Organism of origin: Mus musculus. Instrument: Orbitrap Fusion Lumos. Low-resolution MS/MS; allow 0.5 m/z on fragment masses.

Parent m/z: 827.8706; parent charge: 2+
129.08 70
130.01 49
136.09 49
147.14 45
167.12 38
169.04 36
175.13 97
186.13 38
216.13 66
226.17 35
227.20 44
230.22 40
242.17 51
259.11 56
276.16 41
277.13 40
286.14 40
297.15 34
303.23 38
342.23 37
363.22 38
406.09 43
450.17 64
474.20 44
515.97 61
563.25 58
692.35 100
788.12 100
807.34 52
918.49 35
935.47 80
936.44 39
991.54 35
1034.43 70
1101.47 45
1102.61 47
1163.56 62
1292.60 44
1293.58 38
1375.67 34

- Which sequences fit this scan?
  SQM[Oxidation]EEVQDELFQR (firm, 99%)

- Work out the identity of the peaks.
  y1 = 175.13, b2 = 216.13, y2 = 303.23, b3 = 363.22, y3 = 450.17, b4-H2O = 474.20, y4 = 563.25, y5 = 692.35, y6 = 807.34, y7 = 935.47, y7 isotope = 936.44, y8 = 1034.43, y9 = 1163.56, y10 = 1292.60, y10 isotope = 1293.58

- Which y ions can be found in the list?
  y1, y2, y3, y4, y5, y6, y7, y8, y9 and y10.

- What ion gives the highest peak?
  Assignment for m/z 692.35: y5, i.e. the last 5 residues (ELFQR), charge 1+.